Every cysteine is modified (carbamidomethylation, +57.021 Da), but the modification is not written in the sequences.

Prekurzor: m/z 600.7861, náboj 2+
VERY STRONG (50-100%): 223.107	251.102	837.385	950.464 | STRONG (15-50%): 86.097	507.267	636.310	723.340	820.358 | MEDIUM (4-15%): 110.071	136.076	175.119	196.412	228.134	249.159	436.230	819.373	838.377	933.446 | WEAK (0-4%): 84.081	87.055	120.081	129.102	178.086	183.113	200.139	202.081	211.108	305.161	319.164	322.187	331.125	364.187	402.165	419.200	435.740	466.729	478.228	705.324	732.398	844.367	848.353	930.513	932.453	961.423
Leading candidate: SYINSEANFR
Match probability: 99%
Could also be: none in contention
PTMs: none; Molecular formula: C52H77N15O18; Calculated monoisotopic mass: 1199.5571 Da; Share of listed intensity explained: 92%; Bond coverage: 8 of 9; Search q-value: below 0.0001; Protein match: Transaldolase (SMACR_05032, A0A8S9A325); Location: 278-287; Species: Sordaria macrospora; Residues whose order the peaks leave open: S1-Y2
Fragment matches: 86.097 (Imm-L/I); 87.055 (Imm-N); 120.081 (Imm-F); 136.076 (Imm-Y); 175.119 (y1); 200.139 (internal IN-28); 202.081 (internal NS); 223.107 (a2); 228.134 (internal IN); 251.102 (b2); 305.161 (y2-17); 322.187 (y2); 331.125 (internal NSE); 364.187 (b3); 419.200 (y7^2+); 436.230 (y3); 466.729 (y8-18^2+); 478.228 (b4); 507.267 (y4); 636.310 (y5); 723.340 (y6); 819.373 (y7-18); 820.358 (y7-17); 837.385 (y7); 932.453 (y8-18); 933.446 (y8-17); 950.464 (y8)

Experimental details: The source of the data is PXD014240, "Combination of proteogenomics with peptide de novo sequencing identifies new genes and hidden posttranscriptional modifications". Species: Sordaria macrospora. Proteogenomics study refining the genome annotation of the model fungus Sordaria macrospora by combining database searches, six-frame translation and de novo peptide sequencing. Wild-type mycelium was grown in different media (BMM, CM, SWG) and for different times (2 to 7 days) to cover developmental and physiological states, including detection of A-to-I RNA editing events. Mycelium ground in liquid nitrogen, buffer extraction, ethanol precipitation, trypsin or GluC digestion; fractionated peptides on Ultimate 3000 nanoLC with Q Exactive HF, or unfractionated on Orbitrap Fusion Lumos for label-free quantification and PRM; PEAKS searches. Experimental condition: strain: R19027 (wild type); genotype: wild type; genome: PRJNA391581; material: mycelium; time: 7 days; medium: BMM liquid medium; method: trypsin digestion, pH 8. The digesting enzyme was trypsin.